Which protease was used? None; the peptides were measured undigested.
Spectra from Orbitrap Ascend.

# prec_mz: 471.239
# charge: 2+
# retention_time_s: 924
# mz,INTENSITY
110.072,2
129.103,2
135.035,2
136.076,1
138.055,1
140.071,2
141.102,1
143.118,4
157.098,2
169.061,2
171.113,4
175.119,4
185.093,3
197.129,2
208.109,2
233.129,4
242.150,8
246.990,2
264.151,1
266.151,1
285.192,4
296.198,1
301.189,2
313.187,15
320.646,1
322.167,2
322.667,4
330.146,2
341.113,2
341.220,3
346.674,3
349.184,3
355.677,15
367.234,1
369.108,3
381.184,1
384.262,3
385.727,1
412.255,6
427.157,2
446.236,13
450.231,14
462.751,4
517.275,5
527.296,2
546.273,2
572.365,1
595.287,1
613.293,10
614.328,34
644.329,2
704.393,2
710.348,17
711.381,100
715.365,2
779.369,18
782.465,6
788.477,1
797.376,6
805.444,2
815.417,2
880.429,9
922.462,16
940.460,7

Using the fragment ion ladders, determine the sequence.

With m/z 471.239 and charge 2+, the precursor has a neutral mass of 940.463 Da.

y series, read from the C-terminus, starting from water plus a proton (19.018):
y1 175.119: +156.101 = R
y3 349.184: +174.065 = perhaps A + C, or S + S (order unknown)
y4 446.236: +97.052 = P
y5 517.275: +71.039 = A
y6 614.328: +97.053 = P
y7 711.381: +97.053 = P
MH+ exceeds the last y ion by 230.09, corresponding to perhaps E + T, or M + V (order unknown)

So far the sequence reads (230.09 Da)PPAP(174.065 Da)R, with masses in place of the unread parts.

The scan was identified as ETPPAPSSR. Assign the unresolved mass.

Gap 230.09 -> ET (230.090)
Gap 174.065 -> SS (174.064)
Whole peptide: calculated 940.461 Da, measured 940.463.

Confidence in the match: 0.99
Peaks accounted for: 175.119 (y_1+), 349.184 (y_3+), 446.236 (y_4+), 517.275 (y_5+), 614.328 (y_6+), 711.381 (y_7+), 266.151 (int PPA)